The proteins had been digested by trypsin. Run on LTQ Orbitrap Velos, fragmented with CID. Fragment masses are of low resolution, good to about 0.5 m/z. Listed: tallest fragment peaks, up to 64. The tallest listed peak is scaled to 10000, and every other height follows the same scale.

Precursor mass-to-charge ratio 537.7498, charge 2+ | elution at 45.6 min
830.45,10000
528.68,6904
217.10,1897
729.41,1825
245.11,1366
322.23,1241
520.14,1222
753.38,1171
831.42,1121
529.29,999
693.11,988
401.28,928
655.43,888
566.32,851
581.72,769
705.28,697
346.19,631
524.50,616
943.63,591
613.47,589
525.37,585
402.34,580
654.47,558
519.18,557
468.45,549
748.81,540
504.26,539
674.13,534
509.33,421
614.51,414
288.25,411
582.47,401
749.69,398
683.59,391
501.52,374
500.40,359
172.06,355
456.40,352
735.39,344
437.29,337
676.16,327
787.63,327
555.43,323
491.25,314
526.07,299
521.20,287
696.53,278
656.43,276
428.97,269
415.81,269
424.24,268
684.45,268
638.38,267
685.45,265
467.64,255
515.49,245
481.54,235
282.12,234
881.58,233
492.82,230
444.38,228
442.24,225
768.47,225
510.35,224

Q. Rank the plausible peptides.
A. MITYEDFR
Chance of being right: 99%
Alternative assignments: none found

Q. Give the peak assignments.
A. y6 at 830.45; prec-H2O++ at 528.68; a2 at 217.10; y5 at 729.41; b2 at 245.11; y2 at 322.23; b6 at 753.38; y6 13C at 831.42; y4 at 566.32; b3 at 346.19; b4 at 509.33; b6-H2O at 735.39; y3 at 437.29; b4-H2O at 491.25; b5 at 638.38